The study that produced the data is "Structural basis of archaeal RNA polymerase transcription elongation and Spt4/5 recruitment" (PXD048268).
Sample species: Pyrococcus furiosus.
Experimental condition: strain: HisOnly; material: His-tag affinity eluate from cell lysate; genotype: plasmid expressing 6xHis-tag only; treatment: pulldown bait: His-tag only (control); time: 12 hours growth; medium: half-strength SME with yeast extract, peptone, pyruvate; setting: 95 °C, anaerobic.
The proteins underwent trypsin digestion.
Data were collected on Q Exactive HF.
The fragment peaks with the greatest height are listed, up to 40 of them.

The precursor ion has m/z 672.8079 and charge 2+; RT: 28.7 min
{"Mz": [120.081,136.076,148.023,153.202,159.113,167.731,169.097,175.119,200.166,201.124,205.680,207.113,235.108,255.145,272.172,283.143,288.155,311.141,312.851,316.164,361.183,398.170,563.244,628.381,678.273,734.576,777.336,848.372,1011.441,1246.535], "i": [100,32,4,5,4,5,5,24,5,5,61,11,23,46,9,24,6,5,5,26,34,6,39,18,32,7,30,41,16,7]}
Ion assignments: y1 = 175.119, y3 = 361.183, y5 = 563.244, y6 = 678.273, y7 = 777.336, y8 = 848.372, y9 = 1011.441, b2-18 = 169.097, b3-18 = 316.164, a2 = 159.113, internal SF-28 = 207.113, internal SF = 235.108, internal FY-28 = 283.143, internal FY = 311.141, internal SFY = 398.170, imm. F = 120.081, imm. Y = 136.076
Assignment: VSFYAVDSDGER 0.99
Modifications: none; Calculated mass: 1343.5994 Da; Error: +1.4 ppm; Backbone bonds with an ion: 7 of 11; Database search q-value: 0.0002; Protein's organism: Pyrococcus furiosus; Observed mass: 1343.601 Da; Stretches of unproven order: V1-F3, S8-D9, G10-E11